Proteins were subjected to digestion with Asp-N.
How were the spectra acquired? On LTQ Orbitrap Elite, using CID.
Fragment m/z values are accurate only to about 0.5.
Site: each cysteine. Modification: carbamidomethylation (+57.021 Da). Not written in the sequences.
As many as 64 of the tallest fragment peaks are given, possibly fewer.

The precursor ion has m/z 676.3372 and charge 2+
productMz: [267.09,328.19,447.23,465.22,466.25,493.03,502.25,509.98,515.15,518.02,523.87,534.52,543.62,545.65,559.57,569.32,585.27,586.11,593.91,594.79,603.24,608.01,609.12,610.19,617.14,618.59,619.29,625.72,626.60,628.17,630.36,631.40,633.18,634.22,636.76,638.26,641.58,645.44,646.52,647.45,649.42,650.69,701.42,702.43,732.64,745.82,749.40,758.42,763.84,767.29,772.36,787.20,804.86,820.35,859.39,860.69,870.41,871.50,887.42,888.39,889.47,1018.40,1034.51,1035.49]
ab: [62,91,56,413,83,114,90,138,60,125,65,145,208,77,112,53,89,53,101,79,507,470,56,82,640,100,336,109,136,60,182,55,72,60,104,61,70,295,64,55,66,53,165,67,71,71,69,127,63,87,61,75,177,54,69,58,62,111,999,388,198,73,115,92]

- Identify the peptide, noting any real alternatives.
  DVMRKAGEPTFT, probability 0.99

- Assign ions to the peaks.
  y2 (267.09), b3-H2O (328.19), y4-H2O (447.23), y4 (465.22), y4 isotope (466.25), b4 (502.25), y10++ (569.32), b11++ (617.14), y11++ (619.29), b5 (630.36), b5 isotope (631.40), b6 (701.42), b6 isotope (702.43), b7 (758.42), b8-NH3 (870.41), b8 (887.42), b8 isotope (888.39)

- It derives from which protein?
  Pre-mRNA-splicing factor srp2 (srp2, P78814), residues 116 to 127.

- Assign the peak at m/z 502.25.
  The annotation at m/z 502.25 is b4, which stands for the first 4 residues (DVMR), charge 1+.